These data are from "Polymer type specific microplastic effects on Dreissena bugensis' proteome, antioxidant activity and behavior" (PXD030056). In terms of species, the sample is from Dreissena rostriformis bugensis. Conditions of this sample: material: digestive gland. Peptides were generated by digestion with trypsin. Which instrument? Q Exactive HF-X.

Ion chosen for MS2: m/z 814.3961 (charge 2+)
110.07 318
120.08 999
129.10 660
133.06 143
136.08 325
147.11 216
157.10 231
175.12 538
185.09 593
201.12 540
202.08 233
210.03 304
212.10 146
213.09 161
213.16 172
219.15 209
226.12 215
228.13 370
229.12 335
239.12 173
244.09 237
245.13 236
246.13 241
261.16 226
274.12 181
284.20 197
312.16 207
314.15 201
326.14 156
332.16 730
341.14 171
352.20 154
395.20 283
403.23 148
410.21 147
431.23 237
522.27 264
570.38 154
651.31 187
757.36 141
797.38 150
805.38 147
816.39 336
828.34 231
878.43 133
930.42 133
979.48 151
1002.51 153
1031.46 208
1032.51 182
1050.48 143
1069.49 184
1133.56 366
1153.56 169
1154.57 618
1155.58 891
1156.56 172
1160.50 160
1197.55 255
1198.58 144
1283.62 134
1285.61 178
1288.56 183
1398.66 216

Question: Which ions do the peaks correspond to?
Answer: 147.11 -> y1, 261.16 -> y2, 522.27 -> y4, 651.31 -> y5, 878.43 -> y7, 979.48 -> y8, 1197.55 -> y10, 185.09 -> b2, 332.16 -> b3, 431.23 -> b4, 129.10 -> y1-H2O, 1133.56 -> y10-CH4SO, 314.15 -> b3-H2O, 1156.56 -> b11-CH4SO, 157.10 -> a2, 403.23 -> a4, 805.38 -> prec-H2O²⁺, 120.08 -> imm. F

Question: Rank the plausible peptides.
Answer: SPFVAM[+15.9949]TNIENFNK
Confidence: very high, 99%

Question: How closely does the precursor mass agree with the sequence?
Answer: The theoretical m/z is 814.3929, which gives an error of +4.0 ppm.

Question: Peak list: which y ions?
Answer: y1, y2, y4, y5, y7, y8 and y10.

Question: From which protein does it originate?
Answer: Calponin-homology (CH) domain-containing protein (DPMN_010357, A0A9D4S1G5, Dreissena polymorpha), residues 93 to 106.

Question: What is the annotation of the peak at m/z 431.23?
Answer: m/z 431.23: b4, the first 4 residues (SPFV), charge 1+.